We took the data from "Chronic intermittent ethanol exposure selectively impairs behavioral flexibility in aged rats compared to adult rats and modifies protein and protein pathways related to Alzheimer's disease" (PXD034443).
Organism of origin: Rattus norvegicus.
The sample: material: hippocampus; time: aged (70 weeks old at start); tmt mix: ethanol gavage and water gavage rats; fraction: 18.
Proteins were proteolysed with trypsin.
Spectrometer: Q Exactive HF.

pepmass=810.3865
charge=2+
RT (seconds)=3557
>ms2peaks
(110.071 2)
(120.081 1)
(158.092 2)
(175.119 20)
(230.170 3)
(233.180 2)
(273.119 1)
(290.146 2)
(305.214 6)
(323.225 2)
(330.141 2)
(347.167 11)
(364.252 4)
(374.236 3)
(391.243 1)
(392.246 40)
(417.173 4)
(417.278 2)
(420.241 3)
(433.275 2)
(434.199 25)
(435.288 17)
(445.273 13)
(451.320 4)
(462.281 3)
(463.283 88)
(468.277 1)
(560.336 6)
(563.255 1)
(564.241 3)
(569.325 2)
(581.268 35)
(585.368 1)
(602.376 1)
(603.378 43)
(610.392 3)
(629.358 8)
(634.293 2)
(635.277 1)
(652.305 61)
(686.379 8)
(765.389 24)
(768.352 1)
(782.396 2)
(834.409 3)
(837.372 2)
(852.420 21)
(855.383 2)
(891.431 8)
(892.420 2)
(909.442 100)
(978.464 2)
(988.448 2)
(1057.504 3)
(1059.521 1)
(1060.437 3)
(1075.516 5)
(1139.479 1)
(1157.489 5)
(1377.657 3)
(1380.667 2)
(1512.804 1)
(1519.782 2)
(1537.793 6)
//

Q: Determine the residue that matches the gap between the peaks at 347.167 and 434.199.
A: They sit 87.032 apart, and that matches serine (S) (residue mass 87.032).

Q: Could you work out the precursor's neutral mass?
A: Multiplying (m/z − 1.00728) by 2 gives a neutral mass of 1618.758 Da.

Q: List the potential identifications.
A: [TMTpro]-SAPC[Trioxidation]GSLAFSGDR [probable]

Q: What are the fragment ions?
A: 909.44: y9, 463.28: b2, 652.31: y6, 392.25: b1, 581.27: y5, 434.20: y4, 765.39: y7, 852.42: y8, 175.12: y1, 435.29: a2, 445.27: b2-H2O, 347.17: y3, 891.43: y9-H2O, 560.34: b3, 305.21: tag ion, 1157.49: y11, 364.25: a1, 417.17: y4-NH3, 834.41: y8-H2O, 1060.44: y10, 564.24: y5-NH3, 290.15: y2, 892.42: y9-NH3, 634.29: y6-H2O, 837.37: b6-H2O, 158.09: y1-NH3, 855.38: b6, 330.14: y3-NH3, 768.35: b5, 1139.48: y11-H2O, 273.12: y2-NH3, 563.26: y5-H2O, 635.28: y6-NH3, 120.08: Imm-F